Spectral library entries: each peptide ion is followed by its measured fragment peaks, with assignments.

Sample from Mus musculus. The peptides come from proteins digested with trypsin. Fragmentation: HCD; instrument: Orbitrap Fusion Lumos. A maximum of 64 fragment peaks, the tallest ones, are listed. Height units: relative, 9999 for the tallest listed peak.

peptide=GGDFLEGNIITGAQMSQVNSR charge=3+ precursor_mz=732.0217
    120.081	1501 "imm. F"
    136.075	955
    175.118	771 "y(1)"
    178.257	1583
    215.139	560 "int(IT)"
    229.153	1002
    230.077	1782 "b(3)"
    230.112	787 "int(TGA)"
    233.165	644
    249.159	748
    262.151	1083 "y(2)"
    285.155	1229 "int(GNI)"
    293.111	725
    301.113	900 "int(EGN)"
    349.150	1509 "a(4)"
    358.173	807 "int(TGAQ)"
    359.168	635 "y(3)-17"
    376.194	2291 "y(3)"
    377.143	851 "b(4)"
    414.199	690 "int(LEGN)"
    422.159	604
    462.231	907 "a(5)"
    466.223	890 "y(8)-18^2"
    475.262	3103 "y(4)"
    490.230	1758 "b(5)"
    527.284	622
    531.774	592
    586.295	569 "y(5)-17"
    589.783	720 "y(11)^2"
    603.321	2705 "y(5)"
    610.319	659
    619.278	727 "b(6)"
    627.827	555
    690.352	9999 "y(6)"
    750.407	649
    750.893	817
    751.391	820
    773.308	637 "b(8)-17"
    779.368	2070
    780.371	2971
    790.337	565 "b(8)"
    821.394	7289 "y(7)"
    886.402	1584 "b(9)-17"
    903.418	2229 "b(9)"
    927.430	630
    932.430	1240 "y(8)-17"
    949.450	3896 "y(8)"
    1003.476	667
    1005.498	700
    1016.501	887 "b(10)"
    1020.494	807 "y(9)"
    1060.484	840 "y(10)-17"
    1062.541	1103
    1077.511	2973 "y(10)"
    1117.559	718 "b(11)"
    1132.535	983
    1160.532	818
    1161.541	937 "y(11)-17"
    1178.558	4592 "y(11)"
    1186.661	879
    1245.609	575 "b(13)"
    1246.624	581
    1291.631	1377 "y(12)"
    1373.680	575 "b(14)"
ID confidence: 99%

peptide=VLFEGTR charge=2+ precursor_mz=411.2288
    120.081	1930 "imm. F"
    127.087	270
    129.102	485
    136.076	521
    147.113	213
    155.082	336
    158.092	334 "y(1)-17"
    169.098	331
    169.134	450
    175.119	1165 "y(1)"
    179.082	155
    185.092	147
    185.165	5239 "a(2)"
    187.108	496
    197.129	182
    213.160	1672 "b(2)"
    215.102	260
    217.137	300
    229.119	165
    233.165	1070 "int(LF-28)"
    242.115	198
    249.123	450 "int(FE-28)"
    259.141	167 "y(2)-17"
    261.159	205 "int(LF)"
    277.116	255 "int(FE)"
    288.203	207
    294.166	320
    303.178	394
    303.678	723
    305.153	160 "y(5)^2"
    311.170	185
    316.162	461 "y(3)-17"
    333.188	2311 "y(3)"
    364.227	205
    364.728	380
    387.271	145
    402.240	228
    408.227	158
    409.231	235
    444.221	255 "y(4)-18"
    445.207	215 "y(4)-17"
    457.230	420
    462.231	2281 "y(4)"
    501.333	163
    508.299	196
    517.269	308
    542.320	157
    570.316	208
    574.262	307
    576.290	579
    591.287	169 "y(5)-18"
    592.273	362 "y(5)-17"
    605.348	482
    606.353	981
    609.299	9999 "y(5)"
    630.391	153
    664.340	394
    707.333	277
    721.379	235
    722.383	2263 "y(6)"
    727.451	416
    728.449	648
    814.477	242
    815.479	335
ID confidence: 99%

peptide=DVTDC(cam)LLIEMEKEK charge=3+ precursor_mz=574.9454
    120.081	176
    127.087	448
    129.102	547 "y(1)-18"
    133.043	459 "imm. C(cam)"
    136.075	459
    142.086	428
    147.113	440 "y(1)"
    169.097	398
    177.360	195
    178.253	663
    178.273	975
    183.113	219
    185.128	224
    187.108	9999 "a(2)"
    199.182	218 "int(LL-28)"
    215.102	1736 "b(2)"
    215.141	248 "int(IE-28)"
    217.082	289 "int(TD)"
    227.175	238 "int(LL)"
    243.133	218 "int(IE)"
    246.128	331 "int(C(cam)L-28)"
    258.145	307 "y(2)-18"
    274.123	485 "int(C(cam)L)"
    276.066	305 "int(DC(cam))"
    276.156	363 "y(2)"
    286.104	420
    324.966	239
    377.113	1262 "int(TDC(cam))"
    387.207	334 "int(C(cam)LL)"
    389.148	571 "int(DC(cam)L)"
    399.186	558
    404.251	708 "y(3)"
    472.191	288
    476.162	240
    490.198	874 "int(TDC(cam)L)"
    533.292	349 "y(4)"
    566.817	301 "y(9)^2"
    603.283	648
    646.832	1422 "y(10)^2"
    664.323	1106 "y(5)"
    686.282	376 "b(6)-18"
    704.349	812 "y(11)^2"
    745.868	374 "y(12)-18^2"
    746.363	381 "y(12)-17^2"
    754.869	4292 "y(12)^2"
    775.370	617 "y(6)-18"
    793.379	2510 "y(6)"
    906.456	2990 "y(7)"
    1019.546	2842 "y(8)"
    1132.633	878 "y(9)"
    1645.813	267
ID confidence: 99%

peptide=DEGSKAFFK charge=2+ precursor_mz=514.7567
    120.081	1629 "imm. F"
    129.102	4814 "y(1)-18"
    130.086	2239 "y(1)-17"
    145.097	1698
    147.113	4396 "y(1)"
    173.092	3532
    175.119	1870
    181.061	1938
    185.165	667
    199.071	1376
    199.180	1510
    216.636	924
    217.082	8506 "a(2)"
    245.077	4856 "b(2)"
    260.107	652
    272.162	932
    276.171	620 "y(2)-18"
    294.181	2486 "y(2)"
    302.098	1031 "b(3)"
    344.193	540 "int(GSKA)"
    369.224	4276
    375.132	804
    379.186	686
    392.721	4891 "y(7)^2"
    428.719	589
    441.250	1656 "y(3)"
    442.242	1206
    448.237	3762 "y(8)-18^2"
    457.243	3387 "y(8)^2"
    472.287	7312
    473.298	1189
    475.246	674
    482.307	2738
    491.260	1645
    494.276	598 "y(4)-18"
    497.236	947
    505.751	1294 "precursor-18^2"
    506.252	3171
    506.746	1245
    512.288	2067 "y(4)"
    536.793	843
    540.244	638
    557.268	5564
    570.253	808 "b(6)-18"
    587.313	643
    588.256	945 "b(6)"
    597.336	2550
    600.837	1093
    613.620	533
    613.951	642
    620.312	553
    638.327	1292
    640.380	1584 "y(5)"
    658.352	3490
    717.321	638 "b(7)-18"
    727.413	1749 "y(6)"
    735.329	2374 "b(7)"
    757.365	4876
    766.440	879
    767.409	736 "y(7)-17"
    784.435	9999 "y(7)"
    815.344	679
    856.433	2063
    882.395	1247 "b(8)"
ID confidence: 99%

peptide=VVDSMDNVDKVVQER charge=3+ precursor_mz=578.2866
    129.102	1914
    147.112	931
    167.082	981
    171.149	4824 "a(2)"
    175.119	753 "y(1)"
    178.269	582
    184.107	879
    185.165	5815
    199.144	1230 "b(2)"
    210.025	9999
    213.160	2756
    226.155	926
    232.112	1008
    242.095	762
    244.165	4431
    260.107	596
    303.102	941
    328.186	696
    342.148	800
    355.072	632
    355.162	587
    356.070	1146
    374.137	1234
    399.249	898
    432.222	576 "y(3)"
    459.747	617
    467.777	857
    524.318	562
    531.291	1061 "y(4)"
    543.799	788 "y(9)^2"
    554.330	1644
    569.275	1142
    572.328	3755
    573.852	1039
    601.315	651 "y(10)^2"
    614.351	4736
    630.361	794 "y(5)"
    631.367	3637
    666.831	736 "y(11)^2"
    668.340	1064
    684.338	3567
    687.909	2998
    710.350	2142 "y(12)^2"
    716.867	571
    727.432	716
    731.409	1504
    737.440	1836
    758.458	840 "y(6)"
    758.861	714 "y(13)-18^2"
    759.341	977 "y(13)-17^2"
    767.862	9267 "y(13)^2"
    781.429	1637
    783.415	626
    797.488	4155
    814.466	2190
    817.397	2505 "y(14)^2"
    873.481	1726 "y(7)"
    925.497	1164
    934.534	771
    943.509	6816
    972.550	561 "y(8)"
    1018.560	567
    1131.656	856
    1201.613	579 "y(10)"
ID confidence: 99%

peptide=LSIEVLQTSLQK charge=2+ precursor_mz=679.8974
    129.102	2226 "y(1)-18"
    130.086	847 "y(1)-17"
    136.076	3681
    147.113	1588 "y(1)"
    173.129	3703 "a(2)"
    175.119	881
    178.273	1055
    183.112	949 "b(2)-18"
    187.108	1100
    201.123	5039 "b(2)"
    215.139	1180 "int(IE-28)"
    226.118	990
    229.118	707 "int(EV)"
    242.150	870 "int(LQ)"
    243.133	3510 "int(IE)"
    258.145	840 "y(2)-17"
    272.172	1899
    275.171	1719 "y(2)"
    296.197	4038 "b(3)-18"
    314.208	781 "b(3)"
    330.166	2163 "int(SIE)"
    342.202	1948 "int(IEV)"
    363.201	1488
    374.215	770
    388.255	1111 "y(3)"
    411.224	1366
    415.253	793 "a(4)"
    429.236	1426 "int(SIEV)"
    443.250	3012 "b(4)"
    473.285	1396
    475.288	2448 "y(4)"
    514.323	1072 "a(5)"
    524.308	915 "b(5)-18"
    542.322	1443 "b(5)"
    576.334	4314 "y(5)"
    588.312	1444
    686.380	1054 "y(6)-18"
    687.373	1761 "y(6)-17"
    704.394	5458 "y(6)"
    716.369	1312
    725.393	7060
    787.403	1719
    800.436	1176
    809.358	817
    815.426	833
    817.479	9999 "y(7)"
    824.468	723
    858.441	2235
    869.436	1333
    887.435	979
    916.549	7133 "y(8)"
    971.521	859
    987.523	840
    1027.585	1017 "y(9)-18"
    1028.578	1104
    1045.590	8627 "y(9)"
    1050.514	1675
    1051.501	1349
    1057.550	842
    1158.674	2915 "y(10)"
    1213.548	1565
    1214.572	1265
    1245.701	1661 "y(11)"
    1284.643	824
ID confidence: 99%